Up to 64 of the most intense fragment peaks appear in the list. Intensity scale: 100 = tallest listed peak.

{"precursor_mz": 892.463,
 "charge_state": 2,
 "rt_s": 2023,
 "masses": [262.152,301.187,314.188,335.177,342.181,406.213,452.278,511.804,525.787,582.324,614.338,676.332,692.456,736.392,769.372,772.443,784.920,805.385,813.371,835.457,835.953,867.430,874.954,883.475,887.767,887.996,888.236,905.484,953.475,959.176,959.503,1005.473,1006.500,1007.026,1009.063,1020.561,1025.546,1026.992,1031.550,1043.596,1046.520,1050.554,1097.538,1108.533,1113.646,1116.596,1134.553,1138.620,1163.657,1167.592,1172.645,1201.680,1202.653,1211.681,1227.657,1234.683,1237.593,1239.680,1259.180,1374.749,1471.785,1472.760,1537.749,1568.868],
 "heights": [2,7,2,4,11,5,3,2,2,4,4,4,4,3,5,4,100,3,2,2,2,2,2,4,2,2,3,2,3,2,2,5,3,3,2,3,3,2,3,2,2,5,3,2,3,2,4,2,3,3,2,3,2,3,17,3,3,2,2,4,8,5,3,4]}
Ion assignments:
y3 +MGK 335.177
y4 +A 406.213
y8 772.443
y10 +MQ 1031.550
y12 +PV 1227.657
y12++ 614.338
y13 +F 1374.749
y14 +P 1471.785
y14++ 736.392
y15 +P 1568.868
y15++ 784.920
y16++ +T 835.457
prec-H2O++ 883.475
internal PPF 342.181
y16++ isotope 835.953
Candidates:
- NTPPFPVMQGPVIAMGK - 0.99
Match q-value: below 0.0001
Protein: Uncharacterized protein (MXAN_7133, Q1CWH7)
Location: 138-154
Species: Myxococcus xanthus
Measured neutral mass: 1782.911 Da
Order not fixed by the main ion series: P6-V7, M8-Q9, G10-I13, M15-K17

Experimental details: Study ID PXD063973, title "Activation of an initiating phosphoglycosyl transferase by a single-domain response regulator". The biological source of the sample is Myxococcus xanthus DK 1622. Experimental condition: strain: DK1622 background; material: cells. Cleaved with trypsin. Recorded with HCD fragmentation (instrument: Orbitrap Exploris 480).